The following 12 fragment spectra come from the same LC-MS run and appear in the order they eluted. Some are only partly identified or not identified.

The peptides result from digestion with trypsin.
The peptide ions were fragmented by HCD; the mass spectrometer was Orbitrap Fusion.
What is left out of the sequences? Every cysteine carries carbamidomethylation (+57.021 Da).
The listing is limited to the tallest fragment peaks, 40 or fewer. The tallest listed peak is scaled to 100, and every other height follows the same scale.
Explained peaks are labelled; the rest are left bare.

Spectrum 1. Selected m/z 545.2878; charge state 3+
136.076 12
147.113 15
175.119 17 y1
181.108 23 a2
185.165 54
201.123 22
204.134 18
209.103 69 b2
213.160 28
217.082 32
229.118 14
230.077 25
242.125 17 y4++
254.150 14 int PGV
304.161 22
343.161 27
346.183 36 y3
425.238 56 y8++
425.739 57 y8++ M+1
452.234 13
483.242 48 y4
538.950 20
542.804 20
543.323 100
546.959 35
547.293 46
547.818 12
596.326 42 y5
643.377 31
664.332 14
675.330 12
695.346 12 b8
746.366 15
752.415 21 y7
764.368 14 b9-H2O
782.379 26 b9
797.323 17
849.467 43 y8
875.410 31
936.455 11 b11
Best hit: HAASLTGGSPGVLHGNR with an M+3 precursor
Confidence: very strong, 99%
Lower-ranked matches: none
Elemental formula: C68H111N25O22
Bonds covered: 9 of 16
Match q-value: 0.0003

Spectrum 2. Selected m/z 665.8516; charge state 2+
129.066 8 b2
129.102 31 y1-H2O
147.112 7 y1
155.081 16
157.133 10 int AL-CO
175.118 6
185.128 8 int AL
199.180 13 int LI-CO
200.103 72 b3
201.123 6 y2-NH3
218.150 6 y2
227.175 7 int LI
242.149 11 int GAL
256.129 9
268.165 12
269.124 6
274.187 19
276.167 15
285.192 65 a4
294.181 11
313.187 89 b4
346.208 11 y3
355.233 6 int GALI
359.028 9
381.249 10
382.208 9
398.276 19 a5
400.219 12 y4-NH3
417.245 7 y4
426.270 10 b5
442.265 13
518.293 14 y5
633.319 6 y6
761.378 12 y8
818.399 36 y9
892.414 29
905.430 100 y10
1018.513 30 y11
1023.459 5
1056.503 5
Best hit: AGALISGGADTAQAK
Confidence: very strong, 99%
Lower-ranked matches: none
Elemental formula: C55H95N17O21
Bonds covered: 12 of 14
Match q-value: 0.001

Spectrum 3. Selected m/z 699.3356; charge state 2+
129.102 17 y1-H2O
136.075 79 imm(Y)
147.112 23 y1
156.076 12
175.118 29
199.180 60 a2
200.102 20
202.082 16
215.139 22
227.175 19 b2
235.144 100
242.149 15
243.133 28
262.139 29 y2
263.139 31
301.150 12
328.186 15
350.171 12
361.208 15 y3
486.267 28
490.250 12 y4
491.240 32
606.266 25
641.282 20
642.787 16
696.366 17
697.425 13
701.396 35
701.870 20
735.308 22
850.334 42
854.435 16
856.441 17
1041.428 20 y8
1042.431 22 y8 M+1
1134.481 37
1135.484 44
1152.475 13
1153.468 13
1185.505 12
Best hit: LLQNCNYEVDK with an M+2 precursor
Confidence: strong, 95%
Lower-ranked matches: none
Elemental formula: C59H94N16O21S
Bonds covered: 6 of 10
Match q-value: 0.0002

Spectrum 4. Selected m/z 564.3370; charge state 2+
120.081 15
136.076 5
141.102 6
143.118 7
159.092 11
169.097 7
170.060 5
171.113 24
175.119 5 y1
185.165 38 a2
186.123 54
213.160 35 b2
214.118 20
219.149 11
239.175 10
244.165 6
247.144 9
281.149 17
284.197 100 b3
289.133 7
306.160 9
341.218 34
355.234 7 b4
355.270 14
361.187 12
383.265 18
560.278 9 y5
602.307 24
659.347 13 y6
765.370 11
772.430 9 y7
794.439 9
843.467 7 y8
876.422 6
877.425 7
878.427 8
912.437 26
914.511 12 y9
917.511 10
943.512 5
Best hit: LVAALVEQAGR with an M+1 precursor
Confidence: strong, 90%
Lower-ranked matches: none
Elemental formula: C49H87N15O15
Bonds covered: 6 of 10
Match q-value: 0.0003

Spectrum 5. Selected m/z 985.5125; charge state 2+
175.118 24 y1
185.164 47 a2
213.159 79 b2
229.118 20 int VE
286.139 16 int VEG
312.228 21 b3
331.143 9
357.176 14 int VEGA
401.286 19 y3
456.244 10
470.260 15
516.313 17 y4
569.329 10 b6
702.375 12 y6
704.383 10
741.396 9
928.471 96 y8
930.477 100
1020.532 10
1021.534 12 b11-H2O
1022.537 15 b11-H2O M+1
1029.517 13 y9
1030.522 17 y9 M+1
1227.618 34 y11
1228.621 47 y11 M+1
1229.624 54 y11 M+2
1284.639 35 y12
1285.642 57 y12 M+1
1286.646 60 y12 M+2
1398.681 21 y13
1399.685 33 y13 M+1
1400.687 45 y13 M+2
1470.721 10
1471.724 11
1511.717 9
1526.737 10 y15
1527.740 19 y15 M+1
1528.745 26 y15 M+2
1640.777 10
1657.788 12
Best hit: IVVEGANGPTTPEADDILR with an M+3 precursor
Confidence: very strong, 99%
Lower-ranked matches: none
Elemental formula: C84H139N23O31
Bonds covered: 12 of 18
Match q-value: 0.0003

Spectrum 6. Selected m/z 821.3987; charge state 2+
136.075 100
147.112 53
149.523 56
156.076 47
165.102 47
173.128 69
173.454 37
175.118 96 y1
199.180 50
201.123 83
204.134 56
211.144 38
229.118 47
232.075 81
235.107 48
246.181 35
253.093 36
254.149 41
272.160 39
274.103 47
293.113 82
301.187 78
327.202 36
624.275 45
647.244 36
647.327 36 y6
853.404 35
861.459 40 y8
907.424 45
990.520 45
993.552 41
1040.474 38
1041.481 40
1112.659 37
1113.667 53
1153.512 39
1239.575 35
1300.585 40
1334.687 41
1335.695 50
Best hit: FCSSGLQTIAMAAQR with an M+1 precursor
Confidence: weak, 55%
Lower-ranked matches: none

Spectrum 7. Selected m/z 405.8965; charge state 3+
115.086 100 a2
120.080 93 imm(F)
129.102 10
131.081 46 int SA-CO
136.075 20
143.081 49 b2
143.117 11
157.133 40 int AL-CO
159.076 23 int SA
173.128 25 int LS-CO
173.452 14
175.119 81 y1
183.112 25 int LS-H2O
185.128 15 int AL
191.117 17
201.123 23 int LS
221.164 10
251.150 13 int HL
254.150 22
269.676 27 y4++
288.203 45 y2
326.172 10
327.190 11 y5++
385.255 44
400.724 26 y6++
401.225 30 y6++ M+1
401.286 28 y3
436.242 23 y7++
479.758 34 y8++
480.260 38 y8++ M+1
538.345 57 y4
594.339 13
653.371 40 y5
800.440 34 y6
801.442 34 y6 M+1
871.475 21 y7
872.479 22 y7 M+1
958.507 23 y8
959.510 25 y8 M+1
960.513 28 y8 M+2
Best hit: AALSAFDHLIR with an M+2 precursor
Confidence: very strong, 99%
Lower-ranked matches: none
Elemental formula: C55H88N16O15
Bonds covered: 9 of 10
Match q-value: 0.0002

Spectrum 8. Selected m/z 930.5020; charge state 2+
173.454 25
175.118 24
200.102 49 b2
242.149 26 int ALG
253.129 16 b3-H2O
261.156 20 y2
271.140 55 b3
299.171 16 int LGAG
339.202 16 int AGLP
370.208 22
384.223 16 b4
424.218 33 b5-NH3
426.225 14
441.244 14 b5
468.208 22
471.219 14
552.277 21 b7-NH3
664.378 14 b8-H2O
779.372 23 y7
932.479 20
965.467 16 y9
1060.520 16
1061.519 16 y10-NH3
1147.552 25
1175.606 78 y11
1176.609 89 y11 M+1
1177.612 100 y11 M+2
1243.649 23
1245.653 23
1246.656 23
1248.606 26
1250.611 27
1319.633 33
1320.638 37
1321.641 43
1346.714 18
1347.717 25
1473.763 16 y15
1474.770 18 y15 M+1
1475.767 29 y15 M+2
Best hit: QAALGAGLPLSVGCTTVNK with an M+3 precursor
Confidence: strong, 90%
Lower-ranked matches: none
Elemental formula: C79H137N23O26S
Bonds covered: 8 of 18
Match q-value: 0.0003

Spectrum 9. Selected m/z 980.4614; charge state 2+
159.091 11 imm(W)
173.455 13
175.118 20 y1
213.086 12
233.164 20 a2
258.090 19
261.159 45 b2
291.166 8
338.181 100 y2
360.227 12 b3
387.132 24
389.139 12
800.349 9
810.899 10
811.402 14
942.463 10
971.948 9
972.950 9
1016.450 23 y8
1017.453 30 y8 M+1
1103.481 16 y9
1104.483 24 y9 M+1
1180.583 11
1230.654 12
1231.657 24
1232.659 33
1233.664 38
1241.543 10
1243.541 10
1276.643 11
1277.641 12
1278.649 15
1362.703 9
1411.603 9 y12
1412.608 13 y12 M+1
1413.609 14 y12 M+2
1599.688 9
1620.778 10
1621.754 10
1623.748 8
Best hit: LFVWGNHSPTMYADYR with an M+3 precursor
Confidence: strong, 90%
Lower-ranked matches: none
Elemental formula: C91H125N23O24S
Bonds covered: 7 of 15
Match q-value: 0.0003

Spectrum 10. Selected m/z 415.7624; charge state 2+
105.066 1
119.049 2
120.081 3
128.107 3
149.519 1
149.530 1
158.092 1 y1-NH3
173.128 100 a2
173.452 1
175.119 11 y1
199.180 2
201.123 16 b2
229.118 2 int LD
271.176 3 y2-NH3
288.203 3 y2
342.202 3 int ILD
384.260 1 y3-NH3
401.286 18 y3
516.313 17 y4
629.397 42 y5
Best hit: SILDLLR with an M+1 precursor
Confidence: very strong, 99%
Lower-ranked matches: none
Elemental formula: C37H68N10O11
Bonds covered: 5 of 6
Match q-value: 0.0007

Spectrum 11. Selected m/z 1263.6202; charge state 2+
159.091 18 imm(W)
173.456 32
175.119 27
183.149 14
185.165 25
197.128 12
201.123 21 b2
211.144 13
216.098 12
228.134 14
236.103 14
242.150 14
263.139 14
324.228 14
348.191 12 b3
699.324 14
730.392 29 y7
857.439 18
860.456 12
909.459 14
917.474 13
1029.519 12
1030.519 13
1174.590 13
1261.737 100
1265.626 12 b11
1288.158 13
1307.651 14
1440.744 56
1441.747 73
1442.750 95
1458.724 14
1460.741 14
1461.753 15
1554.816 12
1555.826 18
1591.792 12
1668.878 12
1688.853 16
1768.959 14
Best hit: TVFLDFQTDPTENVWPMVQAGK with an M+3 precursor
Confidence: weak, 45%
Lower-ranked matches: TNPAELLYAEDFAEMSLIEGRR with an M+1 precursor (very weak, 5%)
The evidence is split between these peptides.

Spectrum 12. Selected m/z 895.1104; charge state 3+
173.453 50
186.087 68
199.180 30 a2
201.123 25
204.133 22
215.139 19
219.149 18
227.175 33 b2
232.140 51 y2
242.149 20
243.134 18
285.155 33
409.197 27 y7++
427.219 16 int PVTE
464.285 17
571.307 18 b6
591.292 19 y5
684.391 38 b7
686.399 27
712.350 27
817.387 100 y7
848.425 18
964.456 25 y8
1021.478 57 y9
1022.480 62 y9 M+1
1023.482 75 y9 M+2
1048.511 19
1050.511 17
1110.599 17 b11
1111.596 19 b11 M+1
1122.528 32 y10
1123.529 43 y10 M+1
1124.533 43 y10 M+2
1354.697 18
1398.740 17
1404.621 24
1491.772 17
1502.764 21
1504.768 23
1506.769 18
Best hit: LLAESGLPVTEVADYTGFPEMLDGR with an M+3 precursor
Confidence: strong, 90%
Lower-ranked matches: none
Elemental formula: C119H186N28O40S
Bonds covered: 10 of 24
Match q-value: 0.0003